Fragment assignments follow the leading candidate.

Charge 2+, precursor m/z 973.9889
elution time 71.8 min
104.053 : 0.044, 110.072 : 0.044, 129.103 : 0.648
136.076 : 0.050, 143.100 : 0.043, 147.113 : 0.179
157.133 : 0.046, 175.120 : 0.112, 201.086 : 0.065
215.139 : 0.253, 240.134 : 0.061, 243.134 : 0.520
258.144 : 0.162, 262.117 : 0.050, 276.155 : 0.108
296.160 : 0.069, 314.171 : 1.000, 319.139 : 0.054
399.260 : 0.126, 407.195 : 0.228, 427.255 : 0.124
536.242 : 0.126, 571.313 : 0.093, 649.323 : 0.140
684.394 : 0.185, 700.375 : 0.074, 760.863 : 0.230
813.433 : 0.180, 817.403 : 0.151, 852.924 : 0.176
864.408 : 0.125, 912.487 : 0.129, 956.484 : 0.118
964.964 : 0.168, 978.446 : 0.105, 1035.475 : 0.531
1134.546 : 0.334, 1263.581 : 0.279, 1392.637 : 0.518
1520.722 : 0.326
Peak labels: 147.113: y1; 276.155: y2; 407.195: y3; 536.242: y4; 649.323: y5; 864.408: y7; 978.446: y8; 1035.475: y9; 1134.546: y10; 1263.581: y11; 1392.637: y12; 1520.722: y13; 760.863: y13++; 817.403: y14++; 852.924: y15++; 243.134: b2; 314.171: b3; 427.255: b4; 684.394: b6; 813.433: b7; 912.487: b8; 129.103: y1-H2O; 258.144: y2-H2O; 296.160: b3-H2O; 215.139: a2; 399.260: a4; 201.086: internal EA; 104.053: immonium M
Best candidate: IEALKEEVGNSQLEMEK, 99%
Modifications: none
Chemical formula: C82H139N21O31S
Mass error: -1.8 ppm
Matched intensity: 89%
Backbone bonds with an ion: 14 of 16
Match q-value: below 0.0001
Protein: Kinectin (KTN1, Q90631)
Location: 841-857
Protein's organism: Gallus gallus
Order taken from the database: I1-E2, S11-Q12

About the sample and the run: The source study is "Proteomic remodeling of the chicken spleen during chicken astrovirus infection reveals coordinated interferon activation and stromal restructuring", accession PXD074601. Derived from Gallus gallus. Experimental condition: strain: specific-pathogen-free White Leghorn; material: spleen; time: 4 days post-infection. Cleaved with trypsin. MS instrument: Q Exactive.